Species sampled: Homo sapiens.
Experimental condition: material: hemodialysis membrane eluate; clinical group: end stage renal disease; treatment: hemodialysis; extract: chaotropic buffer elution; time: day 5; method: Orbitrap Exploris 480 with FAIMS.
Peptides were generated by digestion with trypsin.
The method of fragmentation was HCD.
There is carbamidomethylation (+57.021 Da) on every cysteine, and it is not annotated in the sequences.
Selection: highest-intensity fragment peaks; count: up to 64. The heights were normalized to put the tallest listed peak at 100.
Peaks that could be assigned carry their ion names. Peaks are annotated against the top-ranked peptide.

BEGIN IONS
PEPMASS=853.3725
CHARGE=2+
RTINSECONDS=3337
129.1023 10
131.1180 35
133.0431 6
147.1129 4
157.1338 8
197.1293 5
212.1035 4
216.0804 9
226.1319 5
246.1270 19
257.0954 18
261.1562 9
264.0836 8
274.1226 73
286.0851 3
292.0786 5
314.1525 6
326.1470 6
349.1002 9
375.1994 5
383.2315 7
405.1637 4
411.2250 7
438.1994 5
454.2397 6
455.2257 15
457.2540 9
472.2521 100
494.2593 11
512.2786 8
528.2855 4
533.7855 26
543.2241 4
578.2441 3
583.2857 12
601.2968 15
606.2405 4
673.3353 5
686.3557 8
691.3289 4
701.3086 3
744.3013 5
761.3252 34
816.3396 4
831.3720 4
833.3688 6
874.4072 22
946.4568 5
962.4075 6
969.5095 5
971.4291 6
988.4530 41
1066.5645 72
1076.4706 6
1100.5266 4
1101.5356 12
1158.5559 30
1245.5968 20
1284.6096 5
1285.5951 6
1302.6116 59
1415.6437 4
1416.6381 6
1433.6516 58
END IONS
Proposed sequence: not identified